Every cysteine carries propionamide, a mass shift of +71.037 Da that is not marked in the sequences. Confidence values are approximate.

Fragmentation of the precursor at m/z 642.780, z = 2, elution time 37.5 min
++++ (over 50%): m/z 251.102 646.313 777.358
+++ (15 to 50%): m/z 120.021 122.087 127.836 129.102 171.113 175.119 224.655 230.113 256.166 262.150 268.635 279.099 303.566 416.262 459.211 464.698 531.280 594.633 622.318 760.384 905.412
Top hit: DYTQMN[Deamidated]DLQR
Match confidence: 98%
Monoisotopic mass: 1283.5452 Da; Explained intensity: 55%; Bonds covered: 7 of 9; Neutral mass: 1283.545 Da
Ion assignments: 175.119 is y1 | 230.113 is internal TQ | 251.102 is a2 | 279.099 is b2 | 416.262 is y3 | 531.280 is y4 | 646.313 is y5 | 777.358 is y6 | 905.412 is y7

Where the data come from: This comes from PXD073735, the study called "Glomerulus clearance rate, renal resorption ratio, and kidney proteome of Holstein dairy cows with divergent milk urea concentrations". This one is from Bos taurus. Conditions of this sample: strain: German Holstein; material: kidney cortex and medulla; medium: total mixed ration, 15% crude protein. Protease used: trypsin. Analysis was carried out on Q Exactive HF.